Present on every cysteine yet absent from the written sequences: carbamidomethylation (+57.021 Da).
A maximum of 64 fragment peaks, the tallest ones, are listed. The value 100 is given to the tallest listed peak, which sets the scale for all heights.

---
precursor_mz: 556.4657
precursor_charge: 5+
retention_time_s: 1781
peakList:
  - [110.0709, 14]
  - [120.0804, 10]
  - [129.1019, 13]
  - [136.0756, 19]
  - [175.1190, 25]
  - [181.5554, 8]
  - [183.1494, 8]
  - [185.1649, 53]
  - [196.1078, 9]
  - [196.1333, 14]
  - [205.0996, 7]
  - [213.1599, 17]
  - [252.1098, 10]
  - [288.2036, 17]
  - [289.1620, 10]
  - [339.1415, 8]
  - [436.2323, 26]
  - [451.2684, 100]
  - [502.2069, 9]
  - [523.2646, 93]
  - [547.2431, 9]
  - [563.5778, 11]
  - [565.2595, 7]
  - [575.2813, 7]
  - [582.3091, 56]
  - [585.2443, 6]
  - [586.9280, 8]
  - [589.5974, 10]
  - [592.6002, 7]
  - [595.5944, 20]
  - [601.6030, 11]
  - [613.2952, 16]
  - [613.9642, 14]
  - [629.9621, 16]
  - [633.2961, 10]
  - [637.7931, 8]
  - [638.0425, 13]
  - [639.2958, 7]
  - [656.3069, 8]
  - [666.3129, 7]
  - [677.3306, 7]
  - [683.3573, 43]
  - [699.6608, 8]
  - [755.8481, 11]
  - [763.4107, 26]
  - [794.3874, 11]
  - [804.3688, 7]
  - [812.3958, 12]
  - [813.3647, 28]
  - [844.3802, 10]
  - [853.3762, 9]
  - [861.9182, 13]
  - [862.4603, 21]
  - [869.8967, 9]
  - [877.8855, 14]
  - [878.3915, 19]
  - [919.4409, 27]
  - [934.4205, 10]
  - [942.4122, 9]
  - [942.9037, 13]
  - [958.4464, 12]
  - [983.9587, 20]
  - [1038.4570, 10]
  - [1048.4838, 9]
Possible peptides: {"VIDAAKHAHKFCNTEDEETMYLR": "90%"}
Modified residues: only the fixed ones
Formula: C119H184N34O39S2
Mass error: +0.7 ppm
Explained intensity: 44%
Cleavages seen: 9 of 22
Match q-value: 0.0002
Source protein: STING ER exit protein (STEEP1, Q9H5V9)
Taxon: Homo sapiens
Measured neutral mass: 2777.292 Da
Order not shown by the fragments: V1-I2, D3-E15
Interpreted peaks:
175.1190: y1
288.2036: y2
451.2684: y3
582.3091: y4
683.3573: y5
812.3958: y6
213.1599: b2
861.9182: b15++
919.4409: b16++
613.2952: b16+++
983.9587: b17++
656.3069: b17+++
1048.4838: b18++
794.3874: y6-H2O
1038.4570: y8-H2O
185.1649: a2
110.0709: imm. H
120.0804: imm. F
136.0756: imm. Y

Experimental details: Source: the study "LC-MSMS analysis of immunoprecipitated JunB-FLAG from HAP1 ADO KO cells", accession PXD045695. Sample source (organism): Homo sapiens. Experimental condition: strain: HAP1; material: cells; genotype: ADO knockout, transfected with JUNB-FLAG plasmid; health: chronic myelogenous leukemia derived cell line; treatment: non-targeting control siRNA; dose: 25 nM siRNA; medium: IMDM; extract: JUNB-FLAG immunoprecipitation (Flag-Trap), Arg-C digest. Measured on Orbitrap Eclipse (HCD).